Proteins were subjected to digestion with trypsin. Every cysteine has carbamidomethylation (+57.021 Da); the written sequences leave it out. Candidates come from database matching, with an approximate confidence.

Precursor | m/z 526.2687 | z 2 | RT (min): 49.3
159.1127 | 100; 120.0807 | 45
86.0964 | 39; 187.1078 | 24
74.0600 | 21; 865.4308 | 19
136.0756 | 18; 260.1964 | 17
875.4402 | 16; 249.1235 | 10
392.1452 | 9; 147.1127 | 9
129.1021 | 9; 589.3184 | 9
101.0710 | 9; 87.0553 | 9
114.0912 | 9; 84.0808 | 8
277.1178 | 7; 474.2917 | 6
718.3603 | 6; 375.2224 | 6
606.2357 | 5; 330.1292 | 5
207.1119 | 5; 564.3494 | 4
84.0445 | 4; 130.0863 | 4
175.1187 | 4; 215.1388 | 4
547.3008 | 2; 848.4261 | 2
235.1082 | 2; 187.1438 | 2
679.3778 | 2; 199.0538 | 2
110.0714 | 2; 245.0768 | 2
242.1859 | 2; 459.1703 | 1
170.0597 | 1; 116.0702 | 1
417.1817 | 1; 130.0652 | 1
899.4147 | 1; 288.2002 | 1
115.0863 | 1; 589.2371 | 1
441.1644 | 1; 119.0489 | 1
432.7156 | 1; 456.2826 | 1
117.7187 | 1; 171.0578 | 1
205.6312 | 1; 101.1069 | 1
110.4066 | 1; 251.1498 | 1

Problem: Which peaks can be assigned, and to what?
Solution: imm E-H2O (84.0445) | imm K-NH3 (84.0808) | imm L/I (86.0964) | imm K (101.1069) | imm F (120.0807) | y_1-H2O (129.1021) | y_1-NH3 (130.0863) | y_1 (147.1127) | a_2 (159.1127) | b_2 (187.1078) | y_2-H2O (242.1859) | internal-ED (245.0768) | internal-FE-CO (249.1235) | y_2 (260.1964) | internal-FE (277.1178) | internal-DVD (330.1292) | y_3 (375.2224) | internal-FED (392.1452) | y_4-H2O (456.2826) | internal-EDVD (459.1703) | y_4 (474.2917) | y_5 (589.3184) | y_6 (718.3603) | y_7 (865.4308)

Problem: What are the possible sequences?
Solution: {"SVFEDVDLK": "99%"}

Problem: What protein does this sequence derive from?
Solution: RelA/SpoT family protein (HGK51_03790, A0ABD7CC42, Helicobacter pylori), residues 527 to 535 (not unique: other genes encoding it, 13).